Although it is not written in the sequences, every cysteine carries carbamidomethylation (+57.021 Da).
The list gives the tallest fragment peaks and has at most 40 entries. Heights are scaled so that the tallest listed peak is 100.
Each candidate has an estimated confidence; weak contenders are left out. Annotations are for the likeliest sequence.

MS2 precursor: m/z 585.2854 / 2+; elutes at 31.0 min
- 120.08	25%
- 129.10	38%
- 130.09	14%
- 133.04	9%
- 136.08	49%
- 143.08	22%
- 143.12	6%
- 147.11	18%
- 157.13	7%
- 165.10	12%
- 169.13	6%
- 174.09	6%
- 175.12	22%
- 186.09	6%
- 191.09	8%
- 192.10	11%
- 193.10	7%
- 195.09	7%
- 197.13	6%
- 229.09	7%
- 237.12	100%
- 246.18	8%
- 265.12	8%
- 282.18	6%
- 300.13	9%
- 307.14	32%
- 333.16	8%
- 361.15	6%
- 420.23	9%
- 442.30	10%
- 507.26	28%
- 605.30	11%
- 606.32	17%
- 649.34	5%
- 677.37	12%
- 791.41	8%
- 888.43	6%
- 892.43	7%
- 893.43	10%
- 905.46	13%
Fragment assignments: 147.11 (y1 +K) | 307.14 (y2 +C) | 420.23 (y3 +L) | 507.26 (y4 +S) | 606.32 (y5 +V) | 677.37 (y6 +A) | 791.41 (y7 +N) | 905.46 (y8 +N) | 265.12 (b2 +TY) | 129.10 (y1-H2O) | 130.09 (y1-NH3) | 888.43 (y8-NH3) | 361.15 (b3-H2O) | 237.12 (a2) | 186.09 (int(NA)) | 229.09 (int(NN)) | 300.13 (int(NNA)) | 133.04 (imm C(cam)) | 136.08 (imm Y)
Matches:
- TYNNAVSLCK (confidence 99%)
Theoretical neutral mass: 1168.5547 Da; Precursor error: +1.4 ppm; Bonds covered: 8 of 9; Measured neutral mass: 1168.556 Da

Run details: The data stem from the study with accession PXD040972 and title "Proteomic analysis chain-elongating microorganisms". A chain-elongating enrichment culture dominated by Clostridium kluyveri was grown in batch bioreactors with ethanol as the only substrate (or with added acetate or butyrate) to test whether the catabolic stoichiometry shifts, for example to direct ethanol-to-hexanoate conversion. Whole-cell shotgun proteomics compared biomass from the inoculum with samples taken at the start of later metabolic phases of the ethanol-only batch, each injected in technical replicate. Conditions of this sample: organism: Clostridium kluyveri-dominated enrichment culture; material: cell pellet; medium: mineral medium. The protein sample was treated with trypsin for digestion. The mass spectrometer used was Q Exactive, with HCD as the fragmentation method.